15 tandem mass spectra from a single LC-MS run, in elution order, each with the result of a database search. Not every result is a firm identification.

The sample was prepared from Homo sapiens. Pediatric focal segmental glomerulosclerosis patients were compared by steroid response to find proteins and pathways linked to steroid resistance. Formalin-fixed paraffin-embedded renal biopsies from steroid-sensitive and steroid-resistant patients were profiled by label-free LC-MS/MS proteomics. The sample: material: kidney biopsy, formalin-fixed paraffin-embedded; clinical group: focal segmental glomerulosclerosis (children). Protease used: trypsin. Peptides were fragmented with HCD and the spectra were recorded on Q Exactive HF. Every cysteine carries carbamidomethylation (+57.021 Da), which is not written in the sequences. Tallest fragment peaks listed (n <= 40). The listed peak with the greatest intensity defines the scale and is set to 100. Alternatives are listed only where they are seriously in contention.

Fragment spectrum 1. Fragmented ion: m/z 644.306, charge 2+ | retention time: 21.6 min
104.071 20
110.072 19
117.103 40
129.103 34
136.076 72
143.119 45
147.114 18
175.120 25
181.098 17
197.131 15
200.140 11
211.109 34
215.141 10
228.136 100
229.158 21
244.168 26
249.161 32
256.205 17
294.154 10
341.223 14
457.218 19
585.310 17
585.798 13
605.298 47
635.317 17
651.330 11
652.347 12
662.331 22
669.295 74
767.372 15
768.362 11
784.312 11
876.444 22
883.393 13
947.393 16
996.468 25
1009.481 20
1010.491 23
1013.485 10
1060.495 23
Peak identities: 147.114 y1 +K | 294.154 y2 +M(+15.99) | 457.218 y3 +Y | 669.295 y5 +PD | 784.312 y6 +D | 947.393 y7 +Y | 1060.495 y8 +L | 228.136 b2 +VQ | 341.223 b3 +L | 129.103 y1-H2O | 605.298 y5-CH4SO | 883.393 y7-CH4SO | 211.109 b2-NH3 | 200.140 a2 | 136.076 imm(Y)
Hits: {"VQLYDPDYM(+15.99)K": "almost certain"}
Modifications: oxidation on M9
Measured neutral mass: 1286.597 Da

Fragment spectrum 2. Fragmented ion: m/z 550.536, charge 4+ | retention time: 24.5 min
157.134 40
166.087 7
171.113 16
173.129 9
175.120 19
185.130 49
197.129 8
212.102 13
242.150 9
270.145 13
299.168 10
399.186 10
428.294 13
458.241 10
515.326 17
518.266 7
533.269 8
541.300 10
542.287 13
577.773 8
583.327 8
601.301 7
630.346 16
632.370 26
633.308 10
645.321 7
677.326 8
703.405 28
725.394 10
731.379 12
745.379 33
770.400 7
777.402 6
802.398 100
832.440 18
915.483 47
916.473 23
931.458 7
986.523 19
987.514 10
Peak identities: 175.120 y1 +R | 583.327 y5 | 777.402 y7 +GH | 577.773 y10 2+ +TEM(+15.99) | 677.326 y12 2+ +AQ | 171.113 b2 +GL | 299.168 b3 +Q | 645.321 y12-CH4SO 2+
Hits: {"GLQIIGTYAQTEM(+15.99)GHGTHLR": "highly likely"}
Modifications: oxidation on M13
Measured neutral mass: 2198.115 Da

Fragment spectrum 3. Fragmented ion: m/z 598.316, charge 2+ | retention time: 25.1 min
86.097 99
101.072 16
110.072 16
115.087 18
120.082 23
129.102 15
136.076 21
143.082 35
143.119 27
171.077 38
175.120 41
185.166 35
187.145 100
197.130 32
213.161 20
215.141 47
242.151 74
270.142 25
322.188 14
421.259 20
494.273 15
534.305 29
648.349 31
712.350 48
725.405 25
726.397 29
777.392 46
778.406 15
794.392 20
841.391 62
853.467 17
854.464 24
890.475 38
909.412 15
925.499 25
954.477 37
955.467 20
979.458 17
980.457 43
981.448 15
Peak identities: 175.120 y1 +R | 322.188 y2 +F | 494.273 y4 +TA | 712.350 y6 +AM(+15.99) | 841.391 y7 +E | 954.477 y8 +L | 143.082 b2 +AA | 242.151 b3 +V | 648.349 y6-CH4SO | 777.392 y7-CH4SO | 890.475 y8-CH4SO | 115.087 a2 | 86.097 imm(L/I) | 120.082 imm(F)
Hits: {"AAVLEAM(+15.99)TAFR": "almost certain"}
Modifications: oxidation on M7
Measured neutral mass: 1194.617 Da

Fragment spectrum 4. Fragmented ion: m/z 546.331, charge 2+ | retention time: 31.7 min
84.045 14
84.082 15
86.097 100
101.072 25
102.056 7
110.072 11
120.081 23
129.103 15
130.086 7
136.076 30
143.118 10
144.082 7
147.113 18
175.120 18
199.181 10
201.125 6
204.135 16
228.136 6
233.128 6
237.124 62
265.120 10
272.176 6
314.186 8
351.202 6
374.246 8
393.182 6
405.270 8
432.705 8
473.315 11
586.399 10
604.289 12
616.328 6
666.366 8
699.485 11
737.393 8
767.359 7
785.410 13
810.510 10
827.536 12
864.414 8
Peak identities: 147.113 y1 +K | 374.246 y3 +QV | 473.315 y4 +V | 586.399 y5 +L | 699.485 y6 +L | 827.536 y7 +Q | 265.120 b2 +TY | 393.182 b3 +Q | 129.103 y1-H2O | 130.086 y1-NH3 | 810.510 y7-NH3 | 237.124 a2 | 228.136 internal VQ | 84.045 imm(Q-NH3) | 84.082 imm(K-NH3) | 86.097 imm(L/I) | 101.072 imm(Q) | 136.076 imm(Y)
Hits: {"TYQLLVQVK": "almost certain"}
Modifications: none
Measured neutral mass: 1090.647 Da

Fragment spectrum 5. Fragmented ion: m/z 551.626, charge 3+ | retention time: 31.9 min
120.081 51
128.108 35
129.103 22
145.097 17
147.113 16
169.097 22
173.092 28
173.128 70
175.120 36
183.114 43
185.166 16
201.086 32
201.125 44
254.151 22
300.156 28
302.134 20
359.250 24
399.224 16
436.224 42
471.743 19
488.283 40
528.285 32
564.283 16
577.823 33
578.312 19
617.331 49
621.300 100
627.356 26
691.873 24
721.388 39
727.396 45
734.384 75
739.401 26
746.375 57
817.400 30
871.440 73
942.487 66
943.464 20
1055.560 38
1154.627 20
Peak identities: 175.120 y1 +R | 488.283 y4 +EAL | 617.331 y5 +E | 746.375 y6 +E | 817.400 y7 +A | 169.097 b2 +AP | 739.401 b7 | 300.156 y5-H2O 2+ | 734.384 y13-NH3 2+ | 721.388 b7-H2O
Hits: {"APLQELSPAEEEALR": "almost certain"}
Modifications: none
Measured neutral mass: 1651.856 Da
Likely interfering peptide: VTAEVVLAHLGGGSTSR [z=3] - 201.125 b2 | 621.300 y7 | 871.440 y9 | 1055.560 y11 | 1154.627 y12

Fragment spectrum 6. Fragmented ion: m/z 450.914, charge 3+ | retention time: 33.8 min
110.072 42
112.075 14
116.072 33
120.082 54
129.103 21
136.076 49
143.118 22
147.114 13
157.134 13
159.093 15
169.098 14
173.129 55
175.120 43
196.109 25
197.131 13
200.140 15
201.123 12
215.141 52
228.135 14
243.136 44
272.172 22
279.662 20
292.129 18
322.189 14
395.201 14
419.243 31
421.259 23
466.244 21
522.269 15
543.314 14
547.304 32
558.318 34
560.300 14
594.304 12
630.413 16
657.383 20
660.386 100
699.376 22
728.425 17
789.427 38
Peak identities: 175.120 y1 +R | 395.201 y3 +GY | 466.244 y4 +A | 594.304 y5 +Q | 292.129 b2 +YQ | 136.076 imm(Y)
Hits: {"YQIPALAQAGYR": "highly likely"}
Modifications: none
Measured neutral mass: 1349.720 Da
Likely interfering peptide: LELQFPR [z=2] - 243.136 b2 | 272.172 y2 | 419.243 y3 | 547.304 y4 | 660.386 y5 | 789.427 y6

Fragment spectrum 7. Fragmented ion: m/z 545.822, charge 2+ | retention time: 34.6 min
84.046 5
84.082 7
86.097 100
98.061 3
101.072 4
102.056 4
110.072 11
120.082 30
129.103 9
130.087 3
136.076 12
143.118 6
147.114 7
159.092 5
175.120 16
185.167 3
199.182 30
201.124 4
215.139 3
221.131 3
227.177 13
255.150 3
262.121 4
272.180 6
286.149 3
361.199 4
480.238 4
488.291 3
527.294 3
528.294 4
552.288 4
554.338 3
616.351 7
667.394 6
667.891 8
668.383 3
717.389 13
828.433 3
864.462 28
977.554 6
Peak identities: 147.114 y1 +K | 717.389 y6 | 864.462 y7 +F | 977.554 y8 +I | 227.177 b2 +LI | 488.291 b4 +FN | 616.351 b5 +Q | 129.103 y1-H2O | 130.087 y1-NH3 | 201.124 y2-NH3 | 199.182 a2 | 262.121 internal FN | 84.046 imm(E-H2O) | 84.082 imm(K-NH3) | 86.097 imm(L/I) | 101.072 imm(Q) | 102.056 imm(E) | 120.082 imm(F)
Hits: {"LIFNQKEAK": "almost certain"}
Modifications: none
Measured neutral mass: 1089.629 Da

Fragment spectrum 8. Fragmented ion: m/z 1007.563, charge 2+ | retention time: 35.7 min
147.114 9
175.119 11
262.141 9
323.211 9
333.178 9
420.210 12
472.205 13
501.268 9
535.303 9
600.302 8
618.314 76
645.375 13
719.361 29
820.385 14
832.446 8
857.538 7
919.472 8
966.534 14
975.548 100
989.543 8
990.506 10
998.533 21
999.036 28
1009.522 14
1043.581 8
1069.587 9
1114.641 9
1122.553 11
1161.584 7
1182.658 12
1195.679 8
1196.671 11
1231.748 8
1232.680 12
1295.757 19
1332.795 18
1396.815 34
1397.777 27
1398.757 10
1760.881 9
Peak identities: 147.114 y1 +K | 262.141 y2 +D | 333.178 y3 +A | 420.210 y4 +S | 618.314 y6 +PT | 719.361 y7 +T | 832.446 y8 +L | 1069.587 b10 | 535.303 b10 2+ | 1182.658 b11 +L | 1295.757 b12 +L | 1396.815 b13 +T | 600.302 y6-H2O | 999.036 p-NH3 2+ | 472.205 internal PTSAD
Hits: {"RPLM(+15.99)VLGSQALLTPTSADK": "almost certain"}
Modifications: oxidation on M4
Measured neutral mass: 2013.111 Da

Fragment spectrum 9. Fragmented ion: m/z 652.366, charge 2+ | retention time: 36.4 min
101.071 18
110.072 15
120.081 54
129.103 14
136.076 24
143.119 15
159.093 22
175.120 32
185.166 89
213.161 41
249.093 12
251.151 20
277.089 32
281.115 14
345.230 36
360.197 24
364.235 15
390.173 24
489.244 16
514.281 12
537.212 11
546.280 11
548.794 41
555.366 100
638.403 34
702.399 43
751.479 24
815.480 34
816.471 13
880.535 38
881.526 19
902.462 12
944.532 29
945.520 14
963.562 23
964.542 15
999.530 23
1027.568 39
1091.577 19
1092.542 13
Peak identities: 175.120 y1 +R | 345.230 y3 +GL | 555.366 y5 +PI | 702.399 y6 +M(+15.99) | 815.480 y7 +L | 944.532 y8 +E | 1091.577 y9 +M(+15.99) | 546.280 y9 2+ | 213.161 b2 +LV | 360.197 b3 +M(+15.99) | 489.244 b4 +E | 638.403 y6-CH4SO | 880.535 y8-CH4SO | 1027.568 y9-CH4SO | 185.166 a2 | 249.093 internal M(+15.99)E-CO | 277.089 internal M(+15.99)E | 390.173 internal M(+15.99)EL | 537.212 internal M(+15.99)ELM(+15.99)
Hits: {"LVM(+15.99)ELM(+15.99)PIGLR": "almost certain"}
Modifications: oxidation on M3 and oxidation on M6
Measured neutral mass: 1302.717 Da

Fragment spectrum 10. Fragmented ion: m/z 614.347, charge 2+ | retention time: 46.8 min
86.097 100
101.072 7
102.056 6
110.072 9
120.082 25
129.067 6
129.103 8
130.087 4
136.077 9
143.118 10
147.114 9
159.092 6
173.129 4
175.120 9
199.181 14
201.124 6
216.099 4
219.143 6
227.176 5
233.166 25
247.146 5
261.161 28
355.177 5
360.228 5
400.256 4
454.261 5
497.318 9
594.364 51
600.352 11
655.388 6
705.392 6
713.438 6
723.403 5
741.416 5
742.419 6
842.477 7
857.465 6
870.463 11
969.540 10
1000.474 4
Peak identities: 147.114 y1 +K | 600.352 y5 | 713.438 y6 +L | 842.477 y7 +E | 129.067 b2 +GA | 129.103 y1-H2O | 130.087 y1-NH3 | 101.072 a2 | 216.099 internal AGS | 355.177 internal PAW | 86.097 imm(L/I) | 102.056 imm(E) | 159.092 imm(W)
Hits: {"GAGSLELPAWVK": "highly likely"}
Modifications: none
Measured neutral mass: 1226.679 Da

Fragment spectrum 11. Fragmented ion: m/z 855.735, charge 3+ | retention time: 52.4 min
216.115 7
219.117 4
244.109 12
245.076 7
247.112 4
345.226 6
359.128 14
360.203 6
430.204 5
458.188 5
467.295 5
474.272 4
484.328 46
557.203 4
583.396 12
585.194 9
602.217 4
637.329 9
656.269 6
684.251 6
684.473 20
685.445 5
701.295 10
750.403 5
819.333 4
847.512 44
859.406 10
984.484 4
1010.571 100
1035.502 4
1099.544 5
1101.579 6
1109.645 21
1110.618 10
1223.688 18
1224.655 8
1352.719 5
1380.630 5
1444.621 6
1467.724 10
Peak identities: 345.226 y3 +GIR | 474.272 y4 +E | 637.329 y5 +Y | 750.403 y6 +I | 984.484 y8 +SM(+15.99) | 1444.621 y12 | 247.112 b2 +M(+15.99)V | 859.406 b8 | 1380.630 y12-CH4SO | 219.117 a2
Hits: {"M(+15.99)VIWGANAYVTDEDSM(+15.99)IYEGIR": "highly likely"}
Modifications: oxidation on M1 and oxidation on M16
Measured neutral mass: 2564.183 Da
Likely interfering peptide: GWDENVYYTVPLVR [z=2] - 244.109 b2 | 484.328 y4 | 583.396 y5 | 602.217 b5 | 1010.571 y8 | 1352.719 y11

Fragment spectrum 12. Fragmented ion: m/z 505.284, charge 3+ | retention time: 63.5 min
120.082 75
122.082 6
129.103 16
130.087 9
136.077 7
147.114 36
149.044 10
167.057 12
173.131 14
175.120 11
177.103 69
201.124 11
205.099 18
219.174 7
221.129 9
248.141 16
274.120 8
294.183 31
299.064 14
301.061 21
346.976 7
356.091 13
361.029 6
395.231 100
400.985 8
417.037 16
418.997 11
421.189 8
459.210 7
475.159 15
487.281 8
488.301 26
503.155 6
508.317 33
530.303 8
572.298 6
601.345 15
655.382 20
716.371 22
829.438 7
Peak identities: 175.120 y1 +R | 530.303 y4 +NQL | 601.345 y5 +A | 716.371 y6 +D | 201.124 b2 +SL | 459.210 b4 +EE | 572.298 b5 +L | 173.131 a2
Hits: {"SLEELLLDANQLR": "highly likely"}
Modifications: none
Measured neutral mass: 1512.830 Da

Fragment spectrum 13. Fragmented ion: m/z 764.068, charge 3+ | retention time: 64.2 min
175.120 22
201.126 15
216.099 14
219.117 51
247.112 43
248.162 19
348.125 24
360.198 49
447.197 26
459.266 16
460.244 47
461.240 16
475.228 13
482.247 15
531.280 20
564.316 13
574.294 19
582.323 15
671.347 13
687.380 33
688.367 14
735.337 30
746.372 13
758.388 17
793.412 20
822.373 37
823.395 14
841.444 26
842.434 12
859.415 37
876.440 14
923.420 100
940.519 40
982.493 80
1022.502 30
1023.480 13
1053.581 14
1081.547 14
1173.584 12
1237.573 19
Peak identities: 248.162 y2 +TK | 460.244 y4 +PD | 531.280 y5 +A | 735.337 y7 +GM(+15.99) | 822.373 y8 +S | 923.420 y9 +T | 1022.502 y10 +V | 1237.573 y12 +NT | 247.112 b2 +M(+15.99)V | 360.198 b3 +L | 459.266 b4 +V | 574.294 b5 +D | 687.380 b6 +L | 841.444 b8 +PG | 940.519 b9 +V | 859.415 y9-CH4SO | 1173.584 y12-CH4SO | 793.412 y16-H2O 2+ | 219.117 a2 | 758.388 p-NH3 3+ | 201.126 internal TV | 216.099 internal NT
Hits: {"M(+15.99)VLVDLPGVINTVTSGM(+15.99)APDTK": "almost certain"}
Modifications: oxidation on M1 and oxidation on M17
Measured neutral mass: 2289.182 Da

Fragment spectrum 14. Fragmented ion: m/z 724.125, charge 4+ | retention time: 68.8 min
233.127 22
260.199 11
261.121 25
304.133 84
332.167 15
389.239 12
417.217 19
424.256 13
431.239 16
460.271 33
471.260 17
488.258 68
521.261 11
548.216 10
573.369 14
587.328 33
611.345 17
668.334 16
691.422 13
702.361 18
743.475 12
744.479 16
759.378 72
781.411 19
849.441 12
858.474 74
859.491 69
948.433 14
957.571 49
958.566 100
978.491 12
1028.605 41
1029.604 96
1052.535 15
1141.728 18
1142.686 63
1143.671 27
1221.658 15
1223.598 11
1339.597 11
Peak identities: 431.239 y4 | 488.258 y5 +G | 587.328 y6 +V | 702.361 y7 +D | 759.378 y8 +G | 471.260 b5 | 1223.598 b25-NH3 2+
Hits: {"SALQAIGVEAHQAVM(+15.99)IGDDIVGDVGGAQR": "about even"}
Measured neutral mass: 2892.471 Da

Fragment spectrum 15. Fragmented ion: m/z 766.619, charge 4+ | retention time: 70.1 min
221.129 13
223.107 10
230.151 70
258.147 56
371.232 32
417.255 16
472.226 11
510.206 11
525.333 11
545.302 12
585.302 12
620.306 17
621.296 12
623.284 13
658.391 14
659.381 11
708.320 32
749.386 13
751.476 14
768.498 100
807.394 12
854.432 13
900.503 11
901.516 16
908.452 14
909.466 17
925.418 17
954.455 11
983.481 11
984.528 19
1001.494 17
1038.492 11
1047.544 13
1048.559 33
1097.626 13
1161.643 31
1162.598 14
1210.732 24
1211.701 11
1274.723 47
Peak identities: 620.306 y6 | 925.418 y9 +GM(+15.99)T | 1038.492 y10 +L | 854.432 b8 | 1001.494 b9 +F | 983.481 b9-H2O
Hits: {"GVFHGIENFINEASYM(+15.99)SILGM(+15.99)TPGFGDK": "about even"}
Measured neutral mass: 3062.447 Da